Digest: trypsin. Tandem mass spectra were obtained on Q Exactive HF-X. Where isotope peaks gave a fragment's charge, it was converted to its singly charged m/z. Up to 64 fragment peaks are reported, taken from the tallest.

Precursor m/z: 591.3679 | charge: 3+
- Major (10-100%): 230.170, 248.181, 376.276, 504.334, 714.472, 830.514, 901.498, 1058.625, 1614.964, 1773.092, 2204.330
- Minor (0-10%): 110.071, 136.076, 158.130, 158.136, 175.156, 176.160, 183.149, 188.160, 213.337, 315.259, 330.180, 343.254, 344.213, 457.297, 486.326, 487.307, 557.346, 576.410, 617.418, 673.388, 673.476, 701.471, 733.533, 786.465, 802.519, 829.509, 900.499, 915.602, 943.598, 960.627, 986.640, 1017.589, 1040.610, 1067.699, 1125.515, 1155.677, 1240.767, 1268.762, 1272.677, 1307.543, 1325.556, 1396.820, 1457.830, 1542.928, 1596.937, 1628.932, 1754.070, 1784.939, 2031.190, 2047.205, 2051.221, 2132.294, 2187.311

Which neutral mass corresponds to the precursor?
Using (m/z − 1.00728) × 3, the mass is 1771.082 Da.

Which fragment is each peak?
y1 at 376.276; y2 at 504.334; y3 at 617.418; y4 at 714.472; b1 at 344.213; b2 at 701.471; b3 at 830.514; b4 at 943.598; b5 at 1058.625; b6 at 1155.677; b7 at 1268.762; b8 at 1396.820; y2-H2O at 486.326; y2-NH3 at 487.307; b5-H2O at 1040.610; a2 at 673.476; a3 at 802.519; a4 at 915.602; a7 at 1240.767; intact tag at 230.170

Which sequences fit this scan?
1) [TMT6plex]-NK[TMT6plex]ELDPIQK[TMT6plex] - confident

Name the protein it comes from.
ATP synthase peripheral stalk subunit F6, mitochondrial (ATP5PF, P18859), residues 33 to 41.